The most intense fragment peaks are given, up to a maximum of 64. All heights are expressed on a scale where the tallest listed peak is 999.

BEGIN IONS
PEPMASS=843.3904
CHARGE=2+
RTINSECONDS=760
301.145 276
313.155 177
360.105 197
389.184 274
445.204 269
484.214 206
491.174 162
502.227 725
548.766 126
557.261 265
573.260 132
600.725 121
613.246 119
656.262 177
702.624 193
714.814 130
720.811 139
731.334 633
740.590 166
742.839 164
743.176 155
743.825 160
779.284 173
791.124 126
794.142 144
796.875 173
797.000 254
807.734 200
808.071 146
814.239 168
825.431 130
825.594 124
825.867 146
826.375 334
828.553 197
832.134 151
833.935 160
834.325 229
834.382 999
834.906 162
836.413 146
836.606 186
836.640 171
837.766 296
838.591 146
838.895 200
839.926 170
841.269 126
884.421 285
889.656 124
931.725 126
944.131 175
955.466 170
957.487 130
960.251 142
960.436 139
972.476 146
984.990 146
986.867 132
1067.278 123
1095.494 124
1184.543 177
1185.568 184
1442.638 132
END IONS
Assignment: LPGGTDNASAASAAGGSGPQ
Chance of being right: 0.90
Close rivals: none
Calculated mass: 1684.7653 Da
Precursor error: +0.6 ppm
Backbone bonds with an ion: 8 of 19
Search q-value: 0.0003
Source protein: Neuronal pentraxin receptor (Nptxr, Q99J85)
Position in protein: 36-55
Species: Mus musculus
Fragment assignments:
301.145,y3
445.204,y5
484.214,y6-H2O
502.227,y6
573.260,y7
731.334,y9
834.382,parent-H2O^2
884.421,b10
955.466,b11
960.436,y12
1095.494,b13-H2O
1184.543,b14
1442.638,b18

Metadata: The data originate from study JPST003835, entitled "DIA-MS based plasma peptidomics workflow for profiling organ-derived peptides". The sample was prepared from Mus musculus. Recorded for this sample: material: hippocampus; extract: endogenous peptide extract. Protease treatment was omitted before the peptides were measured. Note that the instrument was timsTOF HT.